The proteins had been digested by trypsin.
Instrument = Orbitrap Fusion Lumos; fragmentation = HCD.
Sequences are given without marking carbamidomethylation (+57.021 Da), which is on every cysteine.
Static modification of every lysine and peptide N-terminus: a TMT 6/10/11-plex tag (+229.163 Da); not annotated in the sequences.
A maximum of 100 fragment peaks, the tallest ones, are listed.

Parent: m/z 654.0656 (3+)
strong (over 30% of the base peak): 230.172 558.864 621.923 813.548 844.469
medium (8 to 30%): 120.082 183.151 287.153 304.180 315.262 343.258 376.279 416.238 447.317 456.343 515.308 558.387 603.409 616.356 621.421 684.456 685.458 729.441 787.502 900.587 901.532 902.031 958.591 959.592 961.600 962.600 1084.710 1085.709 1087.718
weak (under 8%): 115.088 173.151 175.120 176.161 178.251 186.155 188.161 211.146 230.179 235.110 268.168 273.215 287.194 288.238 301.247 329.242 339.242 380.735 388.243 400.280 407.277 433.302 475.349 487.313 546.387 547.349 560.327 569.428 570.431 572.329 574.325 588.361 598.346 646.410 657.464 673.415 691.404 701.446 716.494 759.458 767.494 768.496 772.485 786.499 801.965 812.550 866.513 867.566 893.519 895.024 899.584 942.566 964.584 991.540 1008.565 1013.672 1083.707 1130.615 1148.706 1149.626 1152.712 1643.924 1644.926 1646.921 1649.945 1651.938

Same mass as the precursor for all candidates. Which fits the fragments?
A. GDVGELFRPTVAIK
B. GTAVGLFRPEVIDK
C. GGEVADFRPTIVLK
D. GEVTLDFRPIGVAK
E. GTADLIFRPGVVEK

D, i.e. GEVTLDFRPIGVAK. The b and y ions that match come to 3 for A, 4 for B, 3 for C, 16 for D and 4 for E.

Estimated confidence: near certain
Peak annotations: 120.082 F immonium; 230.172 whole tag; 268.168 int(PIG); 287.194 b1; 376.279 y1; 388.243 a2; 407.277 y6++; 416.238 b2; 447.317 y2; 487.313 a3; 515.308 b3; 546.387 y3; 558.864 y8++; 574.325 b8++; 588.361 a4; 598.346 b4-H2O; 603.409 y4; 616.356 b4; 701.446 a5; 716.494 y5; 729.441 b5; 813.548 y6; 844.469 b6; 991.540 b7; 1130.615 b8-NH3